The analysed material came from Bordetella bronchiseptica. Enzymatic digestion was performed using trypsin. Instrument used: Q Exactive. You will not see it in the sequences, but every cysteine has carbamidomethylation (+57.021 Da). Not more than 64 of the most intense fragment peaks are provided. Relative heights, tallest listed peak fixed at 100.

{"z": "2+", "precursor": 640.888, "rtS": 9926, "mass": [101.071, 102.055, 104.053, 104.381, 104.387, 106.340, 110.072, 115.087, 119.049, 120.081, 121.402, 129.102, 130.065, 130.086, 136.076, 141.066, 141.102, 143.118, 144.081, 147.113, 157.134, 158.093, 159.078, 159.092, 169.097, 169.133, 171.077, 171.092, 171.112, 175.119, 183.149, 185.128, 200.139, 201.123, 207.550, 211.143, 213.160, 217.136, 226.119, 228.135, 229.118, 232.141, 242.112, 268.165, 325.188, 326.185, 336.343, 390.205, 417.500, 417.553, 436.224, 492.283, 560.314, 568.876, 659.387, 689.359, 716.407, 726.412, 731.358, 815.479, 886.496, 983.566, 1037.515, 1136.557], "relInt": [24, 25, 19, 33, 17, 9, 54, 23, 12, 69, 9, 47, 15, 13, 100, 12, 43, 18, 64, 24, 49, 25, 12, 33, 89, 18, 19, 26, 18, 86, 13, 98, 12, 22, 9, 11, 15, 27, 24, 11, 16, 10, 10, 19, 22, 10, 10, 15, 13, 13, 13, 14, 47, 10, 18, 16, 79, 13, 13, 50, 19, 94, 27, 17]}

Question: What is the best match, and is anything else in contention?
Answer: IALPAVGVSVQAR (very high)

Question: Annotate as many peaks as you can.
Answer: 185.13 [b2], 983.57 [y10], 175.12 [y1], 716.41 [y7], 815.48 [y8], 157.13 [a2], 560.31 [y5], 158.09 [y1-NH3], 101.07 [Q immonium], 325.19 [int PAVG], 268.17 [int PAV], 886.50 [y9], 659.39 [y6], 492.28 [y10^2], 228.14 [int AVG]